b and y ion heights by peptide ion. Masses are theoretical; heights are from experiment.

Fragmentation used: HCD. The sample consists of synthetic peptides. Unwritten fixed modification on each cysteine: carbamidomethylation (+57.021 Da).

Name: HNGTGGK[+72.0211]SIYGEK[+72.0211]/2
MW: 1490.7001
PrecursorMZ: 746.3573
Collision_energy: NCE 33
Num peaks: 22
110.071 100 imm(H)
252.109 82 b2+
309.131 6 b3+
348.177 14 y2+
405.198 46 y3+
410.178 6 b4+
467.200 5 b5+
524.221 5 b6+
568.261 49 y4+
681.345 12 y5+
724.337 13 b7+
768.377 18 y6+
811.369 11 b8+
924.453 16 b9+
968.494 6 y7+
1025.515 10 y8+
1082.536 20 y9+
1087.517 11 b10+
1144.538 18 b11+
1183.584 12 y10+
1240.606 48 y11+
1354.649 45 y12+

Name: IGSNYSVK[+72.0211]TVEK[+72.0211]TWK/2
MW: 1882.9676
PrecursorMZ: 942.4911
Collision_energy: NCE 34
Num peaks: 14
147.113 18 y1+
171.113 18 b2+
258.145 14 b3+
333.192 27 y2+
372.188 21 b4+
434.240 31 y3+
535.251 11 b5+
634.356 38 y4+
763.398 46 y5+
862.467 28 y6+
963.515 78 y7+
1163.631 100 y8+
1262.699 43 y9+
1349.731 82 y10+

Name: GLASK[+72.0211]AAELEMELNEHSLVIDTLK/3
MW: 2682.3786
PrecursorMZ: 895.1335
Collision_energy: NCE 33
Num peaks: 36
147.113 42 y1+
171.113 100 b2+
242.150 44 b3+
260.197 24 y2+
329.182 22 b4+
361.245 57 y3+
476.271 47 y4+
513.303 10 y9++
529.298 7 b5+
589.356 48 y5+
600.335 8 b6+
634.846 9 y11++
688.424 31 y6+
691.388 8 y12++
755.909 13 y13++
801.508 18 y7+
821.429 23 y14++
885.951 22 y15++
888.540 44 y8+
942.493 34 y16++
1007.014 26 y17++
1025.599 48 y9+
1042.533 48 y18++
1042.542 48 b10+
1078.051 53 y19++
1104.564 9 b20++
1154.642 32 y10+
1178.109 9 y20++
1221.625 10 y21++
1257.144 4 y22++
1268.684 58 y11+
1381.769 43 y12+
1510.811 29 y13+
1641.852 31 y14+
1770.894 17 y15+
1795.853 4 b16+